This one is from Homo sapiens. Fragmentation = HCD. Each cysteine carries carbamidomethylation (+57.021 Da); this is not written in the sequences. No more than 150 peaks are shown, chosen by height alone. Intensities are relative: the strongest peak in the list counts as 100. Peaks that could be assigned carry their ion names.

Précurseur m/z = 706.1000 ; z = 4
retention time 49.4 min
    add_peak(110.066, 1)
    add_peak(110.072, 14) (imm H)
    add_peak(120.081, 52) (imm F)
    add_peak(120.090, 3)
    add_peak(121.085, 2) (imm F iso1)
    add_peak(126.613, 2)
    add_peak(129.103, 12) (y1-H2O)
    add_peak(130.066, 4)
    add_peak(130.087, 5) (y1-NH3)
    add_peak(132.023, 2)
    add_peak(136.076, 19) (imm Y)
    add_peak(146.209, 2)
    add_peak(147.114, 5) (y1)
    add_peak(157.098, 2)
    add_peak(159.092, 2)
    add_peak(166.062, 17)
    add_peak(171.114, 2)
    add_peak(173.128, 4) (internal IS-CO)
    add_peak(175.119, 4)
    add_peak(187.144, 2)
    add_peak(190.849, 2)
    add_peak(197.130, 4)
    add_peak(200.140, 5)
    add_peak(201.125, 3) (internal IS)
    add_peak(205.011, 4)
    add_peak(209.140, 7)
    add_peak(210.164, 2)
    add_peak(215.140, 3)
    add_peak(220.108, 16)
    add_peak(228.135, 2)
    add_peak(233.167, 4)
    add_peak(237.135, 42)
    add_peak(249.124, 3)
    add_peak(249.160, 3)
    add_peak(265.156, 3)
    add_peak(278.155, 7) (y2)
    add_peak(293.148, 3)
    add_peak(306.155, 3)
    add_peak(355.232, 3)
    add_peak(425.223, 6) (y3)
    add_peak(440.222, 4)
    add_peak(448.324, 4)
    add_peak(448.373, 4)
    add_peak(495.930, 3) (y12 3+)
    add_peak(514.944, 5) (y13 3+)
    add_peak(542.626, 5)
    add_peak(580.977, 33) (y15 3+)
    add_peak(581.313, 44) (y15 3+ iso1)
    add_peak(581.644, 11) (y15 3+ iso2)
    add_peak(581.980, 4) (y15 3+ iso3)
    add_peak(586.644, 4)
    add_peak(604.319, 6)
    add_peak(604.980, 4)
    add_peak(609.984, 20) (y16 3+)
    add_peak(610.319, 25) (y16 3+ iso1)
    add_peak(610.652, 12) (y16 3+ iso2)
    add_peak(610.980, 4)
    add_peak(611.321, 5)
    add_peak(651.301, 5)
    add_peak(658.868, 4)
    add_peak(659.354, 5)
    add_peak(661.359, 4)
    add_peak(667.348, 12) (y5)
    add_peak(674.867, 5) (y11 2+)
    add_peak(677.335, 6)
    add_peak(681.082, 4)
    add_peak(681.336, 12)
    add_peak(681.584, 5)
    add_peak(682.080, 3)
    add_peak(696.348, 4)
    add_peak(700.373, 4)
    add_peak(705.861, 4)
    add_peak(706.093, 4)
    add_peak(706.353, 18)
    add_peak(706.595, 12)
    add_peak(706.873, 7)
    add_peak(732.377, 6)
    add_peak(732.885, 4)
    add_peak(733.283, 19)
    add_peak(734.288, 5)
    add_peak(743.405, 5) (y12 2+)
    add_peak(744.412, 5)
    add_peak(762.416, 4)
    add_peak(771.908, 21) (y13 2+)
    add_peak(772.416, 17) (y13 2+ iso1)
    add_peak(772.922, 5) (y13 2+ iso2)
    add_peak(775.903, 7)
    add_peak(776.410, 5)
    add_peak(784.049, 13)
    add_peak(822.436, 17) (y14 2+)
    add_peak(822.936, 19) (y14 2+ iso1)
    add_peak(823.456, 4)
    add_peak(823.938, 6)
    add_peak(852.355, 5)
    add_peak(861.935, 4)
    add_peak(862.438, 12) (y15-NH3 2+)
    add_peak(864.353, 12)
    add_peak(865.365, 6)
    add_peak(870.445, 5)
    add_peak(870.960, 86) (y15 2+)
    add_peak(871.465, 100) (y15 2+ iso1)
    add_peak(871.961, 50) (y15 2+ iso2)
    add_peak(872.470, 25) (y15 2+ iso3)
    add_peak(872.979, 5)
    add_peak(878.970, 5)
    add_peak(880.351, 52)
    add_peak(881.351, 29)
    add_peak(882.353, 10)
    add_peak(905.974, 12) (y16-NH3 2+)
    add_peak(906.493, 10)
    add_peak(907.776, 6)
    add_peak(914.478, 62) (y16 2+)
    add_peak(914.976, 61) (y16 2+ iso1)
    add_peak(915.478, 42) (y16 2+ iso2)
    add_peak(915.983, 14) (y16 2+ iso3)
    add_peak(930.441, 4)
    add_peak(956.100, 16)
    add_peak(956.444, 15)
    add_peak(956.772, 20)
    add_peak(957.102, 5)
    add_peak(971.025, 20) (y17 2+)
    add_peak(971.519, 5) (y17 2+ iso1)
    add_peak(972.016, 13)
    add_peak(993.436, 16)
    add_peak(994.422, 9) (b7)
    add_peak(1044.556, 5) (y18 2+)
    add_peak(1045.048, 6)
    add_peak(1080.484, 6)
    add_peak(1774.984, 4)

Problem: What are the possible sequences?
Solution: HCCLYFISPTGHSLRPLDLEFMK
Assignment confidence: confident

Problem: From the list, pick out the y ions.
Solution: y1, y2, y3, y5, y11, y12, y13, y14, y15, y16, y17 and y18.